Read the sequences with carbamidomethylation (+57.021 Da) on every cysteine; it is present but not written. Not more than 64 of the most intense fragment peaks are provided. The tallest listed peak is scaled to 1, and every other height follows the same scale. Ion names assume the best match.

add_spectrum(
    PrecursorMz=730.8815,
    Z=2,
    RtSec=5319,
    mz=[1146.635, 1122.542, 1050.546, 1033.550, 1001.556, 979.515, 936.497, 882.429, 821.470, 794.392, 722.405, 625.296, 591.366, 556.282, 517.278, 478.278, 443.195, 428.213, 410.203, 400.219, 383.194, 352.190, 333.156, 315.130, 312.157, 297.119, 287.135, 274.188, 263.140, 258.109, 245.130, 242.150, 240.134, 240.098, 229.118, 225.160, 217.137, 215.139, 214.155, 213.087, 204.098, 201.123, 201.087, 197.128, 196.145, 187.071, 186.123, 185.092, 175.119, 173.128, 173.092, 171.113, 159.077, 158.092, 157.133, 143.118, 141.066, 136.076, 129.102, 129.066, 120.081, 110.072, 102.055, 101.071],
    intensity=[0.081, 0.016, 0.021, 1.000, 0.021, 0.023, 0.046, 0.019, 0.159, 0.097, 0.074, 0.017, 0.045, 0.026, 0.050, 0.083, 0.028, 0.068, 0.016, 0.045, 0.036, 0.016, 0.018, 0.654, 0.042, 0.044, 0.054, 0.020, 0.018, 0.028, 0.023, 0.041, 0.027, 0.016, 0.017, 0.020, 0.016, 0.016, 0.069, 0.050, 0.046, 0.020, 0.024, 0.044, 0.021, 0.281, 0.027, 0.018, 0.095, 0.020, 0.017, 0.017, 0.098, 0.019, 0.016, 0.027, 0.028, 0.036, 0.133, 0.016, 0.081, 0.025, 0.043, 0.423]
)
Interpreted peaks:
y1	175.119
y2	274.188
y4	478.278
y5	591.366
y6	722.405
y7	821.470
y8	936.497
y9	1033.550
y9++	517.278
y10	1146.635
b2	187.071
b3	315.130
b4	428.213
y1-NH3	158.092
b3-H2O	297.119
b4-H2O	410.203
a2	159.077
a3	287.135
a4	400.219
IG-CO internal	143.118
IG internal	171.113
PD-CO internal	185.092
PD internal	213.087
QL-CO internal	214.155
MI-CO internal	217.137
EQ-H2O internal	240.098
QL internal	242.150
MI internal	245.130
EQ internal	258.109
PDV internal	312.157
PDVM internal	443.195
PDVMI internal	556.282
imm(Q)	101.071
imm(E)	102.055
imm(F)	120.081
Best match: GEQLPDVMIGFVR, near certain
Modifications: none | Monoisotopic mass: 1459.7493 Da | Precursor mass error: -0.6 ppm | Share of listed intensity explained: 82% | Bond coverage: 10 of 12 | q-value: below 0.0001 | Organism: Myxococcus xanthus | Order not shown by the fragments: G1-E2, G10-F11

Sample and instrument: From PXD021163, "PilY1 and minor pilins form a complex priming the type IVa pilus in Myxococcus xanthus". Species of origin: Myxococcus xanthus DK 1622. Experimental condition: strain: DK1622 derivative. Proteolytic enzyme: trypsin. The instrument used was Q Exactive.